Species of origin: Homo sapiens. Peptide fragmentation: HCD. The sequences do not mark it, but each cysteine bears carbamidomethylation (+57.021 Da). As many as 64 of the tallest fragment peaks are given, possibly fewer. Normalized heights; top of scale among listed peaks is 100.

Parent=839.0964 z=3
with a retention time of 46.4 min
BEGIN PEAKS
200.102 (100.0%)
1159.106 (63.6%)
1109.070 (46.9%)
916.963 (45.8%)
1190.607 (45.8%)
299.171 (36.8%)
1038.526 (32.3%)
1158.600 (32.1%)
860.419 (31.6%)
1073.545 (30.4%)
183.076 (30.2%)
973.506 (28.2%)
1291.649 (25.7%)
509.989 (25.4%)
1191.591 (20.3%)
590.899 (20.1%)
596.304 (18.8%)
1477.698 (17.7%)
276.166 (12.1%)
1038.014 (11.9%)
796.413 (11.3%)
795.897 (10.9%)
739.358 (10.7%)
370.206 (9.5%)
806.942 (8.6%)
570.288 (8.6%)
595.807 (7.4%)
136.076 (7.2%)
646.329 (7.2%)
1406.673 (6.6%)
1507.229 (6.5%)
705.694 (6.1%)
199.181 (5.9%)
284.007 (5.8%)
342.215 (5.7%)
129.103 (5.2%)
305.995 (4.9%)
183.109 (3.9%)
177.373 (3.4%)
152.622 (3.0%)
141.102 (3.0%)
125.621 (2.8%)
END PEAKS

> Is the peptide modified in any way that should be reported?
No, none to report.

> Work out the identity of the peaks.
276.166 is y2, 1190.607 is y11, 595.807 is y11++, 1291.649 is y12, 646.329 is y12++, 1406.673 is y13, 1477.698 is y14, 739.358 is y14++, 795.897 is y15++, 860.419 is y16++, 916.963 is y17++, 973.506 is y18++, 1073.545 is y20++, 1109.070 is y21++, 1158.600 is y22++, 200.102 is b2, 299.171 is b3, 370.206 is b4, 570.288 is b6, 183.076 is b2-NH3, 342.215 is a4, 1159.106 is y22++ M+1

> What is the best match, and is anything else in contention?
AQVAAEILEIADTPSGDKTSLETR
Confidence: 99%

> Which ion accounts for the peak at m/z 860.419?
The identity of the m/z 860.419 peak is y16++: the last 16 residues (EIADTPSGDKTSLETR), charge 2+.

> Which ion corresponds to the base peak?
At m/z 200.102 the ion is b2, which denotes the first 2 residues (AQ), charge 1+.

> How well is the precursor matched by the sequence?
Calculated m/z: 839.1011; error: -5.5 ppm.